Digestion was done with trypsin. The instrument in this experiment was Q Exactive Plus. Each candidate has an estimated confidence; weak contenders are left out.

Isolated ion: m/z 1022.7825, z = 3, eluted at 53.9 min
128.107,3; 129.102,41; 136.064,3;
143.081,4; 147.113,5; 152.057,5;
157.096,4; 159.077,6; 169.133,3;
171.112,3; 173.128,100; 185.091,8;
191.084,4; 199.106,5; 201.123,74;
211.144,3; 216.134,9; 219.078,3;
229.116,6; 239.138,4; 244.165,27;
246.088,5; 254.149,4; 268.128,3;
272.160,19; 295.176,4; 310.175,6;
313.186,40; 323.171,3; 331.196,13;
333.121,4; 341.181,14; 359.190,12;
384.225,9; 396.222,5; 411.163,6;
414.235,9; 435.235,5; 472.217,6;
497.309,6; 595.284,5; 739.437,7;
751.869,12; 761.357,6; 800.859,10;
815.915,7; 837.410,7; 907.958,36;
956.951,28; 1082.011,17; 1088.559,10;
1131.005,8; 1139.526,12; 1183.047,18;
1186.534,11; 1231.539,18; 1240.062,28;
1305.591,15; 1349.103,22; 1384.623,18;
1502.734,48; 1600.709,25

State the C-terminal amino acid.
Lysine [K].

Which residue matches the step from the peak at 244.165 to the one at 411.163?
The match is serine (S) with phosphorylation: gap 166.998, residue mass 166.998.

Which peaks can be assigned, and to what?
{"147.113": "y(1)", "244.165": "y(2)", "411.163": "y(3)", "595.284": "y(5)", "837.410": "y(7)", "1186.534": "y(10)", "1600.709": "y(14)", "800.859": "y(14)(2+)", "956.951": "y(17)(2+)", "1131.005": "y(20)(2+)", "201.123": "b(2)", "272.160": "b(3)", "359.190": "b(4)", "129.102": "y(1)-H2O", "313.186": "y(3)-H3PO4", "157.096": "y(3)-H3PO4(2+)", "384.225": "y(4)-H3PO4", "497.309": "y(5)-H3PO4", "739.437": "y(7)-H3PO4", "1088.559": "y(10)-H3PO4", "1502.734": "y(14)-H3PO4", "751.869": "y(14)-H3PO4(2+)", "815.915": "y(15)-H3PO4(2+)", "907.958": "y(17)-H3PO4(2+)", "1082.011": "y(20)-H3PO4(2+)", "1139.526": "y(21)-H3PO4(2+)", "1183.047": "y(22)-H3PO4(2+)", "1240.062": "y(23)-H3PO4(2+)", "1305.591": "y(24)-H3PO4(2+)", "1349.103": "y(25)-H3PO4(2+)", "254.149": "b(3)-H2O", "341.181": "b(4)-H2O", "472.217": "b(5)-H2O", "173.128": "a(2)", "331.196": "a(4)", "159.077": "int(AS)", "171.112": "int(TP-CO)", "185.091": "int(PS)", "191.084": "int(SM-CO)", "199.106": "int(TP)", "216.134": "int(SK)", "219.078": "int(SM)", "229.116": "int(DL)", "246.088": "int(MN)", "333.121": "int(SMN)", "414.235": "int(TPSK)"}

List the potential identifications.
SLASMNSDC(cam)STPSKPTSESFDLELAS(ph)PK - 99%

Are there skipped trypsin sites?
Count: 0.